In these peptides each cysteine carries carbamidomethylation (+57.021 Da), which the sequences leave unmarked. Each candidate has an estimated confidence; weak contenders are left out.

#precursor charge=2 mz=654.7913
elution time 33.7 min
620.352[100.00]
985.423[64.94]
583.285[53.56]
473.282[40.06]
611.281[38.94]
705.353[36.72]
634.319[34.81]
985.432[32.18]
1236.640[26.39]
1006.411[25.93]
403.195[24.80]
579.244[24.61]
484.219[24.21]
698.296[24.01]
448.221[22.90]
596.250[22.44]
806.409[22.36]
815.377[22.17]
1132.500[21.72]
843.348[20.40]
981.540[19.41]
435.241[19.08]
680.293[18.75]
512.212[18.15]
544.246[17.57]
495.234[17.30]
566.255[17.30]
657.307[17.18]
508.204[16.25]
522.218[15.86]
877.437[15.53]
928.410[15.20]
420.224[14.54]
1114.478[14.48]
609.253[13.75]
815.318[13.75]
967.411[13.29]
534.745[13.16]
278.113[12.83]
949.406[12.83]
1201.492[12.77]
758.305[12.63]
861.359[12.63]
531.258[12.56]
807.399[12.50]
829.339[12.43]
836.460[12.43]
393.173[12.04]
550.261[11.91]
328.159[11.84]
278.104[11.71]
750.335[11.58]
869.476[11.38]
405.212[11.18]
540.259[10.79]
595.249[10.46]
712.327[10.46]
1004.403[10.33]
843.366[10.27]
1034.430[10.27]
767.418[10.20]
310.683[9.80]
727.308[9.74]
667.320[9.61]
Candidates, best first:
- VAGGYYTTDGFSA: secure
Monoisotopic mass: 1307.5670 Da | Precursor error: +0.8 ppm | Matched intensity: 32% | Neutral mass: 1307.568 Da | Cleavage: one end was not made by the enzyme | Stretches of unproven order: V1-Y5, T8-D9, S12-A13
Fragment matches:
* 278.113 = internal GGY
* 420.224 = a5
* 448.221 = b5
* 579.244 = y6-H2O
* 583.285 = a6
* 611.281 = b6
* 680.293 = y7-H2O
* 698.296 = y7
* 712.327 = b7
* 843.348 = y8-H2O
* 861.359 = y8
* 928.410 = b9
* 967.411 = b10-H2O
* 985.423 = b10
* 1006.411 = y9-H2O
* 1114.478 = b11-H2O
* 1132.500 = b11

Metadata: Source species: Caulobacter vibrioides NA1000. Recorded for this sample: strain: NA1000; medium: PYE. The proteins were cleaved with trypsin. Measurements were performed with timsTOF Pro as the instrument.